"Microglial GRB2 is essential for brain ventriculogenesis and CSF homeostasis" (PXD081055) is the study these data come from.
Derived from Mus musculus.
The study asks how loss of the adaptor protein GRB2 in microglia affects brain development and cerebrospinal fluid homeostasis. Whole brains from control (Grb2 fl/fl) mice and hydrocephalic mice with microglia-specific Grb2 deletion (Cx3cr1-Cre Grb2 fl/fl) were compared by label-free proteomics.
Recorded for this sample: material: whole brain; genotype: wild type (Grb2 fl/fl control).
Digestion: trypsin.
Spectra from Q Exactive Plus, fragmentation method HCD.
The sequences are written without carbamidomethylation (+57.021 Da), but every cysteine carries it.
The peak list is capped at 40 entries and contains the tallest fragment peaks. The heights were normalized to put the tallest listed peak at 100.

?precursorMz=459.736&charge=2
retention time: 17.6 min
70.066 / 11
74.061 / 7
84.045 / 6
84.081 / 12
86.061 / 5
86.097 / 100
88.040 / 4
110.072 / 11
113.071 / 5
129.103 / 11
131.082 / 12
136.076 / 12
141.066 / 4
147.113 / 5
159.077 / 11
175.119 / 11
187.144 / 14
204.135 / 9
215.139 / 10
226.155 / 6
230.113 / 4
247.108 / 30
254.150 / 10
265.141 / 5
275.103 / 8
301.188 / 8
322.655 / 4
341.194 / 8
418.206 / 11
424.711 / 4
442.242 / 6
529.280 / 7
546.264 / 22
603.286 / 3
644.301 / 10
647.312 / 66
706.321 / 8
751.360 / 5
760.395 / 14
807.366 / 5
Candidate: GTITQNER (confidence 99%)
Calculated mass: 917.4567 Da; Intensity explained: 60%; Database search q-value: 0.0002; From protein: Inositol 1,4,5-trisphosphate-gated calcium channel ITPR1 (Itpr1, P11881); Protein's organism: Mus musculus; Measured neutral mass: 917.457 Da; Order not fixed by the main ion series: G1-T2, N6-E7
Annotated peaks: 74.061: Imm-T, 84.045: Imm-E-18, 86.097: Imm-L/I, 131.082: a2, 141.066: b2-18, 159.077: b2, 175.119: y1, 187.144: internal-TI-28, 215.139: internal-TI, 230.113: internal-TQ, 254.150: b3-18, 418.206: y3, 546.264: y4, 647.312: y5, 760.395: y6